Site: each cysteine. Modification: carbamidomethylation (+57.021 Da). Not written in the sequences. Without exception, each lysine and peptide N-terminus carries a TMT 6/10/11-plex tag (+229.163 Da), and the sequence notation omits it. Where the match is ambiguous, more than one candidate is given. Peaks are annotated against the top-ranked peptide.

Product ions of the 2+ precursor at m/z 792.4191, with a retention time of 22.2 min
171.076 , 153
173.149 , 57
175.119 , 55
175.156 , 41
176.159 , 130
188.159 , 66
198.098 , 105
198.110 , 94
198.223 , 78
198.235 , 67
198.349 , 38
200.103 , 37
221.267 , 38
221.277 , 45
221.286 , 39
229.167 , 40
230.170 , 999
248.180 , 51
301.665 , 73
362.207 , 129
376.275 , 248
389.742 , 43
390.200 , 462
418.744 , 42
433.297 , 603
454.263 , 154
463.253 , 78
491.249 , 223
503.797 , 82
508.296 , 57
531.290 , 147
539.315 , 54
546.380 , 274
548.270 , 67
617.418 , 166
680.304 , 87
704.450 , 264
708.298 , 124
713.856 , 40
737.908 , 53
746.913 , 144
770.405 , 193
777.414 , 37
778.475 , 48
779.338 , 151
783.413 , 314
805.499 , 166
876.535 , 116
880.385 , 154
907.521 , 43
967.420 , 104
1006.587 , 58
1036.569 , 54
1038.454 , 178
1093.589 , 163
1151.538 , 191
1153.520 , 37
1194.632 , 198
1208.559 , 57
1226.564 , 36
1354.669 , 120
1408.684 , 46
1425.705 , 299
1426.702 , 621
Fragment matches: 230.17 intact tag; 362.21 a1; 376.28 y1; 390.20 b1; 433.30 y2; 463.25 a2; 491.25 b2; 546.38 y3; 548.27 b3; 617.42 y4; 680.30 a4; 704.45 y5; 708.30 b4; 779.34 b5; 783.41 precursor-H2O^2; 805.50 y6; 876.54 y7; 880.39 b6; 967.42 b7; 1036.57 y8; 1038.45 b8; 1093.59 y9; 1151.54 b9; 1194.63 y10; 1208.56 b10
Proposed peptides:
- CTGCATSALGK | 0.99
Modifications: only the fixed ones; Elemental formula: C59[13C]8H116N16[15N]2O21S2; Error: +1.5 ppm; Explained intensity: 61%; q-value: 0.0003; Protein match: Carbon monoxide dehydrogenase (cooS, A0ABX6NDV2); Protein positions: 475-485; Residues whose order the peaks leave open: none

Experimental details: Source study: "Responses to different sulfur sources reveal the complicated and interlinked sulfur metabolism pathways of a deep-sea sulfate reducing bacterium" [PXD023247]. The specimen is from Oceanidesulfovibrio marinus. Sample details: run type: fraction series; strain: CS1; material: cells. Peptides were generated by digestion with trypsin. Instrument = Q Exactive Plus; fragmentation = HCD.